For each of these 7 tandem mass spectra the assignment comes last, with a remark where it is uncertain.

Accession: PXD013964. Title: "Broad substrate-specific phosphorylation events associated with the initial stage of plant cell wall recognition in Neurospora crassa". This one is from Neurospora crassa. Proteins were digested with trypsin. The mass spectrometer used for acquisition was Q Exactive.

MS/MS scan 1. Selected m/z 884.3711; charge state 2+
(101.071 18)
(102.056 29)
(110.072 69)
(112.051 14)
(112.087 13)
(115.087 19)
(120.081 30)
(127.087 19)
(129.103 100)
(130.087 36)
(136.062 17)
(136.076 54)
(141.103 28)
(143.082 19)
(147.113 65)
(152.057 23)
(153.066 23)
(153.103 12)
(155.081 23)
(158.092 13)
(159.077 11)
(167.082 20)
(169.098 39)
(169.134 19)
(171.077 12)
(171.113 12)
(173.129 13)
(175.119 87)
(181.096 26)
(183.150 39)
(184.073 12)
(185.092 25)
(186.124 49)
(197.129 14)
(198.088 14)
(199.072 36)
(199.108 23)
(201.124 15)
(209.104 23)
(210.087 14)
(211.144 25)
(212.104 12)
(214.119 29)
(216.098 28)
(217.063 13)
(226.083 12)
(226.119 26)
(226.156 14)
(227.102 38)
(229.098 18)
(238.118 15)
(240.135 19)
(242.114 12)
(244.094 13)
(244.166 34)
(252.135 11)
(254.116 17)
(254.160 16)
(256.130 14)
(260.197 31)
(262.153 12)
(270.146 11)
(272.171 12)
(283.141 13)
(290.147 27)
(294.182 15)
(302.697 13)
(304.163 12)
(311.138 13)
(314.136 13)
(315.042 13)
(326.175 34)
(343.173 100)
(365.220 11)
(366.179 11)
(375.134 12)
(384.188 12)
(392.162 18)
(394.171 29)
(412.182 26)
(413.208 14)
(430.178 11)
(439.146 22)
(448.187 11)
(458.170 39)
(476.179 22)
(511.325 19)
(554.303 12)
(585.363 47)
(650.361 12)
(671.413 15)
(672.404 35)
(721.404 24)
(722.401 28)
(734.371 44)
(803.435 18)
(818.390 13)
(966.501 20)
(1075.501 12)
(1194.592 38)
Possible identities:
1. S[Phospho]M[Oxidation]TGTPMYMSPEVIK (0.95)
Interpreted peaks: 129.103 [y1-H2O+], 147.113 [y1+], 136.076 [Imm-Y], 585.363 [y5+], 1194.592 [y10+], 130.087 [y1-NH3+], 260.197 [y2+], 102.056 [Imm-E], 476.179 [b5-H3PO4+], 966.501 [y8+], 803.435 [y7+], 315.042 [b2+], 217.063 [b2-H3PO4+], 375.134 [b4-H3PO4+]

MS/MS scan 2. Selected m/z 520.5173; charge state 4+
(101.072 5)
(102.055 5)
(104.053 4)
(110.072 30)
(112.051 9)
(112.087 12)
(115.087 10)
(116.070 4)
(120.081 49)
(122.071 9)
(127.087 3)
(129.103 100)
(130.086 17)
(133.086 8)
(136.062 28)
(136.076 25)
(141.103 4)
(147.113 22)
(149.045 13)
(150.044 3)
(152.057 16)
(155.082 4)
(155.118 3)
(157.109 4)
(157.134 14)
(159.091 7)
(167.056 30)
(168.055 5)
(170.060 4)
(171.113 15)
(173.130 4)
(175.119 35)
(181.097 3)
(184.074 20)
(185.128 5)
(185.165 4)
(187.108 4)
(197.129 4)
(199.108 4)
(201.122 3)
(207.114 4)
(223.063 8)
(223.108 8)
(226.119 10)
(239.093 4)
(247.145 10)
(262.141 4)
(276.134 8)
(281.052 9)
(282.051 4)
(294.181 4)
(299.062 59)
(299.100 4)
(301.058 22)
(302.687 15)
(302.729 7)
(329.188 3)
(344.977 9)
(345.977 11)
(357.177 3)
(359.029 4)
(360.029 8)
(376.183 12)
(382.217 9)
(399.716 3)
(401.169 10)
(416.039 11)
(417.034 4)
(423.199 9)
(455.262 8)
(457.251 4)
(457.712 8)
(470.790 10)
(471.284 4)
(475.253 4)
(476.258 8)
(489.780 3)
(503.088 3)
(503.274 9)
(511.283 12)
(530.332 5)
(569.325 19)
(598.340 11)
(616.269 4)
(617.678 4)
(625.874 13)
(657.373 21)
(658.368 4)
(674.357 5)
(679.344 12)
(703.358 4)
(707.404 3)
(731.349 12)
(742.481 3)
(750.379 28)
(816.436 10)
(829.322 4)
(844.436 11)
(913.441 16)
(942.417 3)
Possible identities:
1. TS[Phospho]SRGPYLVPQRPGLNTR (0.40)
2. TSS[Phospho]RGPYLVPQRPGLNTR (0.35)
3. T[Phospho]SSRGPYLVPQRPGLNTR (0.15)
Interpreted peaks, assuming the first: 175.119 [y1+], 136.076 [Imm-Y], 657.373 [y6+], 569.325 [y10++], 625.874 [y11++], 731.349 [b7-H3PO4+], 511.283 [y9-NH3++], 112.087 [Imm-R-NH3], 844.436 [b8-H3PO4+], 101.072 [Imm-Q], 157.109 [y1-H2O+], 829.322 [b7+], 329.188 [y6++], 707.404 [y12++], 942.417 [b8+]

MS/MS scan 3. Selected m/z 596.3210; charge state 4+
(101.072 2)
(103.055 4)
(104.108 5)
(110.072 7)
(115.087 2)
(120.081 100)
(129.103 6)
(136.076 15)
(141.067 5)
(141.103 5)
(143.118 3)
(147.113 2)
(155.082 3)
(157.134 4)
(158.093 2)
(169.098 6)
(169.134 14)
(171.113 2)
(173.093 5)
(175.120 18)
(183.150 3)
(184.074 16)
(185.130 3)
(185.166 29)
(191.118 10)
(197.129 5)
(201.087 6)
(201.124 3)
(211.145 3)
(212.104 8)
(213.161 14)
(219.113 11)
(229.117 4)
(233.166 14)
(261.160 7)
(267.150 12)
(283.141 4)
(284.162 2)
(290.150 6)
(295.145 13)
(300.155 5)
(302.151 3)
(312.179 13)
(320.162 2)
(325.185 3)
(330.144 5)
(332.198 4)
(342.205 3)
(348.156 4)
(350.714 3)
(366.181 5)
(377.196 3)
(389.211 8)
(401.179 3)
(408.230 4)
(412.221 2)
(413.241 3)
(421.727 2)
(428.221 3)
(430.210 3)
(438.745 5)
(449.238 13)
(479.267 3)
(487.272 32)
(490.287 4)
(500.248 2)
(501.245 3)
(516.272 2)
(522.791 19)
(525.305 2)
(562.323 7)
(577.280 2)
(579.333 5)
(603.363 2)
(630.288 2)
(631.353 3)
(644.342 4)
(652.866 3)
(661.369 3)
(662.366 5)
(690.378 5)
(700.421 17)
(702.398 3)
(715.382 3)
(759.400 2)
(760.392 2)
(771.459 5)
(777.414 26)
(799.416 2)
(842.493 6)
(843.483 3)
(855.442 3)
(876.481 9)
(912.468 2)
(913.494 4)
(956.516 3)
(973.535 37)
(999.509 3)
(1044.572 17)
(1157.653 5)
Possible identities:
1. IVEAFAAGTAFFIAPVSQIHHR (0.99)
Interpreted peaks: 120.081 [Imm-F], 973.535 [y8+], 487.272 [y8++], 185.166 [a2+], 777.414 [y6+], 522.791 [y9++], 175.120 [y1+], 1044.572 [y9+], 169.134 [internal PV-CO], 233.166 [internal FI-CO], 213.161 [b2+], 312.179 [y2+], 295.145 [internal FF], 449.238 [y3+], 267.150 [internal FF-CO], 219.113 [internal AF], 191.118 [internal AF-CO], 876.481 [y7+], 389.211 [y6++], 261.160 [internal FI], 562.323 [y4+], 110.072 [Imm-H], 201.087 [internal EA], 169.098 [internal AP], 290.150 [internal AFA], 197.129 [internal PV], 662.366 [internal PVSQIH], 141.103 [internal AP-CO], 173.093 [internal TA], 300.155 [internal VEA], 579.333 [y10++], 438.745 [y7++], 690.378 [y5+], 330.144 [internal EAF-H2O], 1157.653 [y10+], 366.181 [internal AFF], 408.230 [internal FFI], 229.117 [internal VE], 157.134 [internal IA-CO], 332.198 [internal FIA], 348.156 [internal EAF], 185.130 [internal IA], 631.353 [b6+], 342.205 [b3+], 652.866 [y11++], 325.185 [y8+++], 155.082 [internal TA-H2O], 413.241 [b4+], 956.516 [y8-NH3+], 201.124 [internal VE-CO], 479.267 [internal AFFI], 302.151 [internal TAF-H2O], 412.221 [internal PVSQ], 284.162 [internal PVS], 516.272 [internal QIHH], 101.072 [Imm-Q], 525.305 [internal PVSQI], 759.400 [b8+], 158.093 [y1-NH3+], 760.392 [y6-NH3+], 320.162 [internal TAF]

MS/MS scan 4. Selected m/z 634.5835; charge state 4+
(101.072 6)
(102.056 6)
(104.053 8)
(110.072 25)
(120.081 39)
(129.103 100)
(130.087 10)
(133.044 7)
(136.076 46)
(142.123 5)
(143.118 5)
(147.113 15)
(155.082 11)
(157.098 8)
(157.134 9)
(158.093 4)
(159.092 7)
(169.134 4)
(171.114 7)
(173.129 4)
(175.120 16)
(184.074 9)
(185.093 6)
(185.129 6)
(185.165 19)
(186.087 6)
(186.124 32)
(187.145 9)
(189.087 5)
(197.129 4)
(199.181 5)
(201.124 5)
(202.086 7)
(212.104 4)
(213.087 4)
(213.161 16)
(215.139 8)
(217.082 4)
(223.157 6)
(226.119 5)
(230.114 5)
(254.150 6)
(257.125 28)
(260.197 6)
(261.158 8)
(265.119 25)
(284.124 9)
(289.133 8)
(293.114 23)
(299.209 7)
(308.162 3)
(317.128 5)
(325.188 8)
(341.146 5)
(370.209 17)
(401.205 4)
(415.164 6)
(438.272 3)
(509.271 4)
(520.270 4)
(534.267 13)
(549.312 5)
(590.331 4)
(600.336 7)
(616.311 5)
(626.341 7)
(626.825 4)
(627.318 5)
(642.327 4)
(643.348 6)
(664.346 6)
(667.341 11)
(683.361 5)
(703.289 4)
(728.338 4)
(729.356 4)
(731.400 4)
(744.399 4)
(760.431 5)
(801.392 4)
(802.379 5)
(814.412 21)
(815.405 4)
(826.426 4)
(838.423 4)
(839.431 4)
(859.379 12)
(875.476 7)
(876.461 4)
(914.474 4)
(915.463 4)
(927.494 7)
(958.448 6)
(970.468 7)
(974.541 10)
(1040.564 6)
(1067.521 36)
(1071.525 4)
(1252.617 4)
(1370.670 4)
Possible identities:
1. GVC[Carbamidomethyl]KPGEMVLVLGKPGSGC[Carbamidomethyl]TTFLK (0.99)
Interpreted peaks: 129.103 [a2+], 120.081 [Imm-F], 1067.521 [y10+], 370.209 [internal KPGS], 147.113 [y1+], 534.267 [y10++], 859.379 [b8+], 130.087 [y1-NH3+], 284.124 [internal PGE], 104.053 [Imm-M], 157.098 [b2+], 289.133 [a3+], 970.468 [y9+], 299.209 [internal LGK], 133.044 [Imm-C(cam)], 958.448 [b9+], 415.164 [internal PGEM], 102.056 [Imm-E], 260.197 [y2+], 683.361 [y13++], 317.128 [b3+], 627.318 [internal PGEMVL], 1071.525 [b10+], 626.825 [y12++], 728.338 [b7+], 826.426 [y7+], 1252.617 [y12+]

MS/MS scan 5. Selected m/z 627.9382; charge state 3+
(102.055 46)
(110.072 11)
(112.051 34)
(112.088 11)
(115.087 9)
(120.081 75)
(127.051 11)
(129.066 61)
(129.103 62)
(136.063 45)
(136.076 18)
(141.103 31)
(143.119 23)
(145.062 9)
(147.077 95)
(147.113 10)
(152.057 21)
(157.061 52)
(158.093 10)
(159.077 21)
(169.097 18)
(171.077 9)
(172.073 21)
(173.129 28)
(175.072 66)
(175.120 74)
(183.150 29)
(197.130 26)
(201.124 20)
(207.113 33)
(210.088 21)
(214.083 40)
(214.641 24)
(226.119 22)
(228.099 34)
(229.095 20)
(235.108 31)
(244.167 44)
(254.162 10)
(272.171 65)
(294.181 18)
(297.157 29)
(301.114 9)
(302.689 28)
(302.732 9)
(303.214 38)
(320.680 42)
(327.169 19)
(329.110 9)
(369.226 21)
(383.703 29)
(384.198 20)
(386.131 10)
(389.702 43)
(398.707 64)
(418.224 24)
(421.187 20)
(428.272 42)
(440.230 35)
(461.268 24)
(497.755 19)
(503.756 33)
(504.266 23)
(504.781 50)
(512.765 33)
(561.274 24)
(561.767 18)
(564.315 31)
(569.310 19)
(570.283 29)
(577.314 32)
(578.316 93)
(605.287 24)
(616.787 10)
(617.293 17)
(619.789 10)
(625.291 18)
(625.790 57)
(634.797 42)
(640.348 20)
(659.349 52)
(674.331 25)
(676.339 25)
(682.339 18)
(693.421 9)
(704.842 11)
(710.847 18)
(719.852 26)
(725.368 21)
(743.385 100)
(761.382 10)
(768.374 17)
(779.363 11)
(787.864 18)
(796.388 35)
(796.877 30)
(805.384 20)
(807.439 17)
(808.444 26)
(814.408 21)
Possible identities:
1. SSGNGLEDLDSS[Phospho]PDRPR (0.75)
2. SSGNGLEDLDS[Phospho]SPDRPR (0.20)
Interpreted peaks, assuming the first: 147.077 [a2+], 175.120 [y1+], 175.072 [b2+], 272.171 [y2+], 398.707 [y7-H3PO4++], 157.061 [b2-H2O+], 102.055 [Imm-E], 320.680 [y5++], 428.272 [y3+], 634.797 [y11-H3PO4++], 214.083 [b3-H2O+], 512.765 [y9-H3PO4++], 570.283 [y10-H3PO4++], 719.852 [y13-H3PO4++], 214.641 [y3++], 229.095 [internal GNG], 805.384 [y15-H3PO4++], 640.348 [y5+], 112.088 [Imm-R-NH3], 386.131 [b5-NH3+], 254.162 [y2-H2O+], 158.093 [y1-NH3+], 329.110 [b4-NH3+]

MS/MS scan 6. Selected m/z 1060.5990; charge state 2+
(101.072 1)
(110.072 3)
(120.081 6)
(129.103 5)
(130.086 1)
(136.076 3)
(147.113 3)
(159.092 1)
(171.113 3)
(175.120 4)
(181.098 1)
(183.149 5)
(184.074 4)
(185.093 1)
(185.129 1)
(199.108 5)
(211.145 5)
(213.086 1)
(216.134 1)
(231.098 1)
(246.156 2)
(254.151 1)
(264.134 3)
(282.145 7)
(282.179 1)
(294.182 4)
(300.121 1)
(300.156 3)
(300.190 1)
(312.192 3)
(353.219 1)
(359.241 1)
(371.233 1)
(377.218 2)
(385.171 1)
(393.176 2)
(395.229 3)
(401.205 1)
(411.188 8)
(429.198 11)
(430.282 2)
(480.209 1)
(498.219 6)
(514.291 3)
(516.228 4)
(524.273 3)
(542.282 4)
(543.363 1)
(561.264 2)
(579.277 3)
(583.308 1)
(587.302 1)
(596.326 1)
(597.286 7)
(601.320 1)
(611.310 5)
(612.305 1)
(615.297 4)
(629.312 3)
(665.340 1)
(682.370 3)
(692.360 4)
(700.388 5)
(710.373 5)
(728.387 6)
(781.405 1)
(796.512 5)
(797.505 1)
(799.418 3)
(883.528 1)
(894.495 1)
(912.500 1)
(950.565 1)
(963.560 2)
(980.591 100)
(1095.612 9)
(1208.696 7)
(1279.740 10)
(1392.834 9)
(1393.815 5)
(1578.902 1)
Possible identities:
1. LPTTESVLAIDPSPGVLAIAR (0.99)
Interpreted peaks: 980.591 [y10+], 429.198 [internal PTTE], 1279.740 [y13+], 1095.612 [y11+], 1392.834 [y14+], 1208.696 [y12+], 282.145 [internal PSP], 728.387 [b7+], 199.108 [internal PT], 700.388 [a7+], 211.145 [b2+], 183.149 [a2+], 710.373 [b7-H2O+], 611.310 [b6-H2O+], 796.512 [y8+], 615.297 [internal PTTESV], 542.282 [b5+], 516.228 [internal PTTES], 175.120 [y1+], 294.182 [b3-H2O+], 300.156 [internal PTT], 264.134 [internal PSP-H2O], 171.113 [internal PT-CO], 395.229 [b4-H2O+], 524.273 [b5-H2O+], 629.312 [b6+], 312.192 [b3+], 514.291 [a5+], 963.560 [y10-NH3+], 246.156 [y2+], 430.282 [y4+], 185.093 [internal PS], 231.098 [internal TE], 601.320 [a6+], 912.500 [b9+], 254.151 [internal PGV], 894.495 [b9-H2O+], 181.098 [internal PT-H2O], 1578.902 [y16+], 359.241 [y3+], 185.129 [internal LA], 300.121 [internal DPS], 300.190 [internal SVL], 883.528 [y9+], 213.086 [internal DP], 543.363 [y5+]

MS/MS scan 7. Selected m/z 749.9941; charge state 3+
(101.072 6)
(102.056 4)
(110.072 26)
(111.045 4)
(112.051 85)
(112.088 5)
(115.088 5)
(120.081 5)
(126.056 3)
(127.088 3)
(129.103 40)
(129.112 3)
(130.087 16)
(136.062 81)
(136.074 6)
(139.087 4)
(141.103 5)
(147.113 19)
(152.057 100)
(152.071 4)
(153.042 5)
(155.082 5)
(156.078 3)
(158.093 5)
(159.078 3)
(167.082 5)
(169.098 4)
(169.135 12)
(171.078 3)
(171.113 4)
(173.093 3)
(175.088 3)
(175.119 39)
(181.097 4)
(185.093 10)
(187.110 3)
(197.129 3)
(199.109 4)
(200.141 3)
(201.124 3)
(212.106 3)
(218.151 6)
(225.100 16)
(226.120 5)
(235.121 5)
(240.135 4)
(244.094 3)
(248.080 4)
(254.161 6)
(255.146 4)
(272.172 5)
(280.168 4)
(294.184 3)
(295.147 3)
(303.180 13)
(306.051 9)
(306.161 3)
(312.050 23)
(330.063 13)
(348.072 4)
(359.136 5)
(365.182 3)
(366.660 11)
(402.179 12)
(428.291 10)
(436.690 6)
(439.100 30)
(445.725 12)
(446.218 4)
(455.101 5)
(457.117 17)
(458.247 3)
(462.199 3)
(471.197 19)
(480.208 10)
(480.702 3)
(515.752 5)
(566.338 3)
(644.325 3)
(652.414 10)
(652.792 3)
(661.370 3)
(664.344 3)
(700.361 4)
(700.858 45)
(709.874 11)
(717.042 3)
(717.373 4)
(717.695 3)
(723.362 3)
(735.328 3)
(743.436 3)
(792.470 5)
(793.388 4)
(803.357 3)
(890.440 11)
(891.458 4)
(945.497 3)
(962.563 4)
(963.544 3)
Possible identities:
1. HSPHASDAS[Phospho]SVTTPPTS[Phospho]PIAK (0.45)
2. HSPHASDASSVT[Phospho]TPPTS[Phospho]PIAK (0.15)
3. HSPHASDASSVTT[Phospho]PPTS[Phospho]PIAK (0.15)
4. HSPHASDASS[Phospho]VTTPPTS[Phospho]PIAK (0.10)
Interpreted peaks, assuming the first: 129.103 [y1-H2O+], 110.072 [Imm-H], 147.113 [y1+], 225.100 [b2+], 130.087 [y1-NH3+], 445.725 [y8++], 402.179 [b8++], 890.440 [y8+], 366.660 [b7++], 428.291 [y4+], 480.208 [b10-H3PO4++], 436.690 [b9-H3PO4++], 218.151 [y2+], 792.470 [y8-H3PO4+], 793.388 [y7+], 803.357 [b8+], 200.141 [y2-H2O+], 201.124 [y2-NH3+]